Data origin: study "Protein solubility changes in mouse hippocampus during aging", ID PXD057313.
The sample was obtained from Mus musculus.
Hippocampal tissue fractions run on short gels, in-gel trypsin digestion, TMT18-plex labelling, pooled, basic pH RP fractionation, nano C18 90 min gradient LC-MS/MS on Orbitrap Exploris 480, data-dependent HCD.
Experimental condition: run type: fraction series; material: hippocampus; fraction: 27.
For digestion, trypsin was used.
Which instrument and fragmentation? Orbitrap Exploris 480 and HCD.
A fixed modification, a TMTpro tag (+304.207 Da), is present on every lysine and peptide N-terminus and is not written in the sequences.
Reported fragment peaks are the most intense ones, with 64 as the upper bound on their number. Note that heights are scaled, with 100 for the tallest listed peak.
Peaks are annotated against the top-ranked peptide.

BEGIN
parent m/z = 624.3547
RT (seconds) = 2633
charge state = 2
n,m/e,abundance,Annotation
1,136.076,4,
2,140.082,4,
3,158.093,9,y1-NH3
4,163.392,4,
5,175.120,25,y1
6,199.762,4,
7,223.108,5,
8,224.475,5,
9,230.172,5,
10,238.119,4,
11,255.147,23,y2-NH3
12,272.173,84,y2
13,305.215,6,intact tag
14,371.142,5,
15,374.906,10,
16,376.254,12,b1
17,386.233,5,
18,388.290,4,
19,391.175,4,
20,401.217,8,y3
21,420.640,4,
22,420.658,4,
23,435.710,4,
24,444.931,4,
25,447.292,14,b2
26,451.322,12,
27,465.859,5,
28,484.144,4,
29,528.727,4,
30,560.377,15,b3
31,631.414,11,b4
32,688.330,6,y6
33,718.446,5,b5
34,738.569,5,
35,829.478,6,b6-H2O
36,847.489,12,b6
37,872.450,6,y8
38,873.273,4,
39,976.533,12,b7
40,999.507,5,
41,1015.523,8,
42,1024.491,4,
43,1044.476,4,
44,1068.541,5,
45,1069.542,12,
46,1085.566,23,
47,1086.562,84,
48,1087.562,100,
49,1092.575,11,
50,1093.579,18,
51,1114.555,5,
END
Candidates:
1) AALASEEPR: 99%
Modified residues: only the fixed ones
Formula: C47[13C]7H91N13[15N]2O18
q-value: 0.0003
Protein: Nesprin-3 (Syne3, Q4FZC9)
Taxon: Mus musculus
Precursor neutral mass: 1246.695 Da